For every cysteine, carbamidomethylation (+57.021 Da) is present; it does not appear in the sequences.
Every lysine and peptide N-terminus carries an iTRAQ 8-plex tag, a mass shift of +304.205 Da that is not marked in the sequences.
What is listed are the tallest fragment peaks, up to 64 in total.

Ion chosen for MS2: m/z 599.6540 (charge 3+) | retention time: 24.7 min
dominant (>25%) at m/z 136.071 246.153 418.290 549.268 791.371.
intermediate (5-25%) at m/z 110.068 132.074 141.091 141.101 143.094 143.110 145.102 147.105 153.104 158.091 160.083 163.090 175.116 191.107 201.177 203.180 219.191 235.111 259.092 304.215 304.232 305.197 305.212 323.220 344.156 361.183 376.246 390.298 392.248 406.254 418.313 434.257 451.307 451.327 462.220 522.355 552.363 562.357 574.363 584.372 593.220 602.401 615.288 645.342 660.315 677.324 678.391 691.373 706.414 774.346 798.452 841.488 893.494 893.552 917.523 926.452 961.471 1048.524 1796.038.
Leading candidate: IPSFSGLNQSTDAR (confident, 99%)
Molecular formula: C70[13C]7H125N22[15N]O26; Matched intensity: 40%; Source protein: Phosphoserine aminotransferase (Ahy_Scaffold1g107191, A0A444WUY4); Position in protein: 192-205; Neutral mass: 1795.940 Da; Residues whose order the peaks leave open: P2-S5, S10-T11
Peaks accounted for: [(158.091, "y1-NH3"), (175.116, "y1"), (246.153, "y2"), (305.212, "tag ion"), (344.156, "y3-NH3"), (361.183, "y3"), (390.298, "a1"), (418.290, "b1"), (549.268, "y5"), (584.372, "b3-H2O"), (677.324, "y6"), (774.346, "y7-NH3"), (791.371, "y7"), (893.494, "b6"), (961.471, "y9")]

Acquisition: This sample is of Arachis hypogaea origin. Peptides were produced with trypsin as the protease. What were the spectra measured on? TripleTOF 5600.